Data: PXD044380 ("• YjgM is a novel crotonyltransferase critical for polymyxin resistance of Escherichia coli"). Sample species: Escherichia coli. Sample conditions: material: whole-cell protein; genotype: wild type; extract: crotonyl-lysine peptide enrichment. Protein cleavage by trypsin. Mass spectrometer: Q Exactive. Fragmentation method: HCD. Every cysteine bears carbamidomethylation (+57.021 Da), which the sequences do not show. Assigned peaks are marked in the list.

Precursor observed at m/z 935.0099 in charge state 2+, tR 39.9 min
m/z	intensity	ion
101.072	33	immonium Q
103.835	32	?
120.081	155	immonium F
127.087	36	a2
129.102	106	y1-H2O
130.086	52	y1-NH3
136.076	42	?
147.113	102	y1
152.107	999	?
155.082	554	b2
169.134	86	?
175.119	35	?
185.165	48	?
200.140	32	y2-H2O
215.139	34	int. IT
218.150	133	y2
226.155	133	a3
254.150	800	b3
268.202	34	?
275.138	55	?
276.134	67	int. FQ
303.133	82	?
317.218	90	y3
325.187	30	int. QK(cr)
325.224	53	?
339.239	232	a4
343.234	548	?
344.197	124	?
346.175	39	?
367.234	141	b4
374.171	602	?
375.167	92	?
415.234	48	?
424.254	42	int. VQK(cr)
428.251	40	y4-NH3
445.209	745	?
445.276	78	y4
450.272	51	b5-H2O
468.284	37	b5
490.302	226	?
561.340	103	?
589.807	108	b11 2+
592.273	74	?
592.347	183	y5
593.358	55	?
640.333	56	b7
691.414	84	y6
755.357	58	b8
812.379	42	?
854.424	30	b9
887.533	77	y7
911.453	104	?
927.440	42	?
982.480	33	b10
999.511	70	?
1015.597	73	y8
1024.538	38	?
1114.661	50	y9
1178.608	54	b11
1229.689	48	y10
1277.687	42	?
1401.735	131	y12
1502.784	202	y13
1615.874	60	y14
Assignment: PGVITGDDVQK(cr)VFQVAK - 90%
PTMs: crotonylation on K11
Chemical formula: C85H137N21O26
Monoisotopic mass: 1868.0044 Da
Precursor mass error: +0.5 ppm
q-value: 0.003
Measured neutral mass: 1868.005 Da
Order not shown by the fragments: P1-G2, G6-D7